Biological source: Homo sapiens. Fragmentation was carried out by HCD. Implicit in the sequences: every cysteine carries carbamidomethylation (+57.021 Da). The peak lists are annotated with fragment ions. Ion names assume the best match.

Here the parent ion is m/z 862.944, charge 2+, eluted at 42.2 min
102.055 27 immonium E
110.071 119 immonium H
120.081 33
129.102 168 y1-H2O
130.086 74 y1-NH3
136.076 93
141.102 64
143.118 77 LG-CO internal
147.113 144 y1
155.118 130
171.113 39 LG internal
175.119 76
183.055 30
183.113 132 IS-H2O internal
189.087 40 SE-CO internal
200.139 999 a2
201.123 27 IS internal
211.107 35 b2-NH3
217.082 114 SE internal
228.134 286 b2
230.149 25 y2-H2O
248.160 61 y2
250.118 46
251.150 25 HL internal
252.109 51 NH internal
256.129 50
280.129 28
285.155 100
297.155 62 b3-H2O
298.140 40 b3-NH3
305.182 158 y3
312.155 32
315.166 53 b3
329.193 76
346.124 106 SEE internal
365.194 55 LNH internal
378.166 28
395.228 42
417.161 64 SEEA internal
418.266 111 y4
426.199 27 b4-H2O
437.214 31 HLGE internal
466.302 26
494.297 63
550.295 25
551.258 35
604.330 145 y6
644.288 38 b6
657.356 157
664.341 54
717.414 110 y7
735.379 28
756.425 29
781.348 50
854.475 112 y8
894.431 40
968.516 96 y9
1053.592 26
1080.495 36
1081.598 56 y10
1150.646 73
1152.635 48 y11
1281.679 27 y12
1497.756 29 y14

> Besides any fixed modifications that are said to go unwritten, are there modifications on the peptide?
None to report.

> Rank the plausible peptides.
NISEEALNHLGEIGTK
How sure: high

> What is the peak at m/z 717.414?
That's y7 at m/z 717.414, in other words the last 7 residues (LGEIGTK), charge 1+.

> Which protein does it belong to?
RuvB-like 1 (RUVBL1, Q9Y265), residues 385 to 400.